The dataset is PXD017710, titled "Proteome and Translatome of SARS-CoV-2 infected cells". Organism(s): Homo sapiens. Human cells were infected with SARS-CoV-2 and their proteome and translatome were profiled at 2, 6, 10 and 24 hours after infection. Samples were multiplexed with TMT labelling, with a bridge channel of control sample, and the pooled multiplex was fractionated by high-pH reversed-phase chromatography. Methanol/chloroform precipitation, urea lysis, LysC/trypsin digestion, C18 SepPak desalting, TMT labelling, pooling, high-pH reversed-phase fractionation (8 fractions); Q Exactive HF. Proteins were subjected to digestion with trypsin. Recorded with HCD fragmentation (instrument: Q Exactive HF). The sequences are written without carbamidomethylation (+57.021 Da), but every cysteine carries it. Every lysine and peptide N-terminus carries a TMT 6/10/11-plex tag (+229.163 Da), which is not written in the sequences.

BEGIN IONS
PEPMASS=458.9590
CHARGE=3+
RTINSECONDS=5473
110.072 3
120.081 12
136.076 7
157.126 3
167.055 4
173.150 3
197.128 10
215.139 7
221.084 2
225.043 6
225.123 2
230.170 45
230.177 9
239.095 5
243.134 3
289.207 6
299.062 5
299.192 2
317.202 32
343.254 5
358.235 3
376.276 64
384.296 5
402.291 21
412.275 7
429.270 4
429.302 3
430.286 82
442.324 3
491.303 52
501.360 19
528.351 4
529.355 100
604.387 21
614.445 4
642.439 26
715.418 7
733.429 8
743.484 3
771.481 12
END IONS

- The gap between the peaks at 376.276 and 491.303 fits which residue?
  The gap comes to 115.027. The residue that fits is aspartate (D), residue mass 115.027.

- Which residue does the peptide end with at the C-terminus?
  Lysine, symbol K.

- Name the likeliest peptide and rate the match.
  SLVIELDK
How sure: 99%

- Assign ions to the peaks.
  internal IE-CO	215.139
internal IE-H2O	225.123
whole tag	230.170
internal IE	243.134
a1	289.207
b1	317.202
y1	376.276
a2	402.291
b2-H2O	412.275
b2	430.286
y2	491.303
a3	501.360
b3	529.355
y3	604.387
a4	614.445
b4	642.439
y4-H2O	715.418
y4	733.429
a5	743.484
b5	771.481

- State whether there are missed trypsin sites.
  There are none.

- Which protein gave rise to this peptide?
  SWI/SNF-related matrix-associated actin-dependent regulator of chromatin subfamily D member 1 (SMARCD1, Q96GM5), residues 239 to 246 (shared; other genes: 2).

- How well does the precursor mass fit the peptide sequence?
  The mass error is +1.2 ppm, as the calculated m/z is 458.9585.

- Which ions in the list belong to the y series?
  y1, y2, y3 and y4.